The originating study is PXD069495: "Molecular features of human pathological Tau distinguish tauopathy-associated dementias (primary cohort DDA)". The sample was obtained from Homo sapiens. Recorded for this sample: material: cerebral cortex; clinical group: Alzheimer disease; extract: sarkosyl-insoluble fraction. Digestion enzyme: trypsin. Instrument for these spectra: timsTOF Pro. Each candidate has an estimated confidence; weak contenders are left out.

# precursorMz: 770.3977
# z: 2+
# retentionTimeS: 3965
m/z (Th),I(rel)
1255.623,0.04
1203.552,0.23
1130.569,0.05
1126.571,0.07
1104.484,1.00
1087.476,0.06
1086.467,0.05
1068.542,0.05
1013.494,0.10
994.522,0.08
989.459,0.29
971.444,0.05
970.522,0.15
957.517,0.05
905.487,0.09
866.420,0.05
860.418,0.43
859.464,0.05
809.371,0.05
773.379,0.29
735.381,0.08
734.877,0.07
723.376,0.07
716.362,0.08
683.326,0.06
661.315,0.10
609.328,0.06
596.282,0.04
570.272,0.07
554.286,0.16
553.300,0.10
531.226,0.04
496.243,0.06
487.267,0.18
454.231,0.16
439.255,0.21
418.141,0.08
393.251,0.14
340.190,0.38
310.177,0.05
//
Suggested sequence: APIC(pam)NPVLC(pam)PWGK (confidence 85%); alternatively something unlisted (confidence 15%)
Theoretical neutral mass: 1538.7738 Da
Error: +4.6 ppm
Explained intensity: 12%
Bonds covered: 4 of 12
Source protein: S-formylglutathione hydrolase (ESD, P10768)
Taxon: Homo sapiens
Measured neutral mass: 1538.781 Da
Peptide ends: one end was not made by the enzyme
Residues whose order the peaks leave open: P2-N5, P6-L8, P10-K13
Fragment assignments:
487.267 → y4
970.522 → y8
661.315 → y5
735.381 → y12++ 13C
570.272 → b5
734.877 → y12++